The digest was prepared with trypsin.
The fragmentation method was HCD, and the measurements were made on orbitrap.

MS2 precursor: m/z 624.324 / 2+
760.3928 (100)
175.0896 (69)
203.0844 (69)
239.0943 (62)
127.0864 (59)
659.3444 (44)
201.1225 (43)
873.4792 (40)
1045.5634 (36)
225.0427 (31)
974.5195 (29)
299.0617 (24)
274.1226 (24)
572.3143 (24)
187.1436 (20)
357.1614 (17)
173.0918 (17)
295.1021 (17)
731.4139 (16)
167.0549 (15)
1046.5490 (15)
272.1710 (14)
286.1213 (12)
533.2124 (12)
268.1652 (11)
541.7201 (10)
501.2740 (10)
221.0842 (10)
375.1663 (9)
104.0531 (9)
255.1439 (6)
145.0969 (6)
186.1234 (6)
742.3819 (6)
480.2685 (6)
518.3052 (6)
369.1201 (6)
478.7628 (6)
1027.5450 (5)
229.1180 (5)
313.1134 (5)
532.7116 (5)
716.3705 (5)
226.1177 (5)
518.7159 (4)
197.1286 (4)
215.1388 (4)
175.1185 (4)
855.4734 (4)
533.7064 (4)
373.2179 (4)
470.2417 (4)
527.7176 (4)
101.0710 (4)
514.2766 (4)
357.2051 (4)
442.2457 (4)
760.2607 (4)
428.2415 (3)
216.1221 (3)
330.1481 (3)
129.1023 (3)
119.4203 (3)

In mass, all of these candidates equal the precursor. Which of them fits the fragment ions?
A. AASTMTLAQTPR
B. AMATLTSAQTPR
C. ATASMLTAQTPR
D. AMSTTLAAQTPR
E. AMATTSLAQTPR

B, that is, AMATLTSAQTPR.

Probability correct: 0.99
Assignments:
- y1, 175.1185
- y2, 272.1710
- y3, 373.2179
- y4, 501.2740
- y5, 572.3143
- y6, 659.3444
- y7, 760.3928
- y8, 873.4792
- y9, 974.5195
- y10, 1045.5634
- b2, 203.0844
- b3, 274.1226
- b4, 375.1663
- y2-NH3, 255.1439
- y7-H2O, 742.3819
- y8-H2O, 855.4734
- y8-H2O²⁺, 428.2415
- y9-H2O²⁺, 478.7628
- y10-H2O, 1027.5450
- y10-H2O²⁺, 514.2766
- b4-H2O, 357.1614
- b5-H2O, 470.2417
- a2, 175.0896
- AT-CO internal, 145.0969
- AT internal, 173.0918
- TL-CO internal, 187.1436
- TL-H2O internal, 197.1286
- TL internal, 215.1388
- Imm-Q, 101.0710
- Imm-M, 104.0531